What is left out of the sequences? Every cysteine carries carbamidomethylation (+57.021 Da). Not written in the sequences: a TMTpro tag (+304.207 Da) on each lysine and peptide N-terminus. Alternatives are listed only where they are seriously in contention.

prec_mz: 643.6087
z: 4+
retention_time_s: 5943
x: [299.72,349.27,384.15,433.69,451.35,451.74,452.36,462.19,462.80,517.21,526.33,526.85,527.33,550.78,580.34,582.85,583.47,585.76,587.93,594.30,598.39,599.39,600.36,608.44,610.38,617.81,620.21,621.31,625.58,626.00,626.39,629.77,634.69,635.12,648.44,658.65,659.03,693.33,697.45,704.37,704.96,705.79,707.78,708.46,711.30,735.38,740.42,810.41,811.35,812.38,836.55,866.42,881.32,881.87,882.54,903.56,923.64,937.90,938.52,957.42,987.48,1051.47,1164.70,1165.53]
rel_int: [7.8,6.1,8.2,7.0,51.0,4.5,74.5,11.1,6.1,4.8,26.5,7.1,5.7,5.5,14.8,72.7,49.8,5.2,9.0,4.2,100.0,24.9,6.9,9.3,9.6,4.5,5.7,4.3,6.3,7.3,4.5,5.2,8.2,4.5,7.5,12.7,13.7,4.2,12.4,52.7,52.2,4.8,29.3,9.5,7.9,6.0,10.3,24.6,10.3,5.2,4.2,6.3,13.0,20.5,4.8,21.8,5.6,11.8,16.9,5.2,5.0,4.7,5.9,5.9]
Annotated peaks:
ion	m/z
y1 +K	451.35
y2 +F	598.39
y2++	299.72
y3 +V	697.45
y3++	349.27
y4 +L	810.41
y10++	704.37
b1 +F	452.36
b3 +PV	648.44
b4 +S	735.38
b5 +M	866.42
b6 +G	923.64
b7 +Q	1051.47
b8++ +L	582.85
b15++	937.90
b16++ +V	987.48
y2-H2O	580.34
b14++ or y5	881.32
y2 M+1	599.39
y4 M+1	811.35
Hits:
- FPVSMGQLPENADALVFK, probability 0.99
Theoretical neutral mass: 2570.4064 Da; Precursor error: -0.3 ppm; Matched intensity: 52%; Bonds covered: 11 of 17; Neutral mass: 2570.406 Da; Order not shown by the fragments: P2-V3, P9-A14

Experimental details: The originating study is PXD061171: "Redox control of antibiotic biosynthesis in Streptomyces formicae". Material from Streptomyces formicae was analysed. Sample conditions: material: whole-cell biomass; medium: SFM agar; time: 5 days growth. The proteins were cleaved with trypsin. Fragmentation was carried out by CID, with Orbitrap Eclipse as the instrument. Fragment masses are of low resolution, good to about 0.5 m/z.